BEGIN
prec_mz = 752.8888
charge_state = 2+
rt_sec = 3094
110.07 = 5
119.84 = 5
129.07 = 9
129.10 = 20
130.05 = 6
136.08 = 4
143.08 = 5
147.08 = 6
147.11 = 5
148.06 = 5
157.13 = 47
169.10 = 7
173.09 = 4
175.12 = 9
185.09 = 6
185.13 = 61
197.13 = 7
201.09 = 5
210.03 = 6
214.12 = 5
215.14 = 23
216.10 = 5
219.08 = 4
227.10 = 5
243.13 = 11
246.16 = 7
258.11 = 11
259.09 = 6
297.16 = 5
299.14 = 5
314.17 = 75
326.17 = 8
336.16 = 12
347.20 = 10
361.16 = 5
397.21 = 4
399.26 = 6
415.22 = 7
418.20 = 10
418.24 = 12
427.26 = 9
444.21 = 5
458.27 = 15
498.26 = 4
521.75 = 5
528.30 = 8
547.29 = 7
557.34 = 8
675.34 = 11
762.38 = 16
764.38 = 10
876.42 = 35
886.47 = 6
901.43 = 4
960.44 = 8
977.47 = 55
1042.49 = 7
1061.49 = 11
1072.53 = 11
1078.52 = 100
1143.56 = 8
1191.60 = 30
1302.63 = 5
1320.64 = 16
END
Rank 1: AIEITTNSQEATAR
Match confidence: 0.99
PTMs: none
Precursor error: +6.7 ppm
Measured neutral mass: 1503.763 Da
Cleavage: one end was not made by the enzyme
Stretches of unproven order: A1-I2
Peaks accounted for: 157.13 (a2) | 173.09 (int(AT)) | 175.12 (y1) | 185.13 (b2) | 197.13 (int(IT-H2O)) | 201.09 (int(EA)) | 215.14 (int(IT)) | 216.10 (int(TN)) | 243.13 (int(IE)) | 246.16 (y2) | 258.11 (int(QE)) | 314.17 (b3) | 347.20 (y3) | 399.26 (a4) | 418.24 (y4) | 427.26 (b4) | 528.30 (b5) | 547.29 (y5) | 675.34 (y6) | 762.38 (y7) | 876.42 (y8) | 960.44 (y9-NH3) | 977.47 (y9) | 1061.49 (y10-NH3) | 1078.52 (y10) | 1191.60 (y11) | 1302.63 (y12-H2O) | 1320.64 (y12)

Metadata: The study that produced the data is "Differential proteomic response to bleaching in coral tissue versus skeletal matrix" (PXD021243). The sample: organism: Montipora capitata; material: skeletal matrix; treatment: non-bleached. enzyme=trypsin. These are HCD spectra acquired on Q Exactive.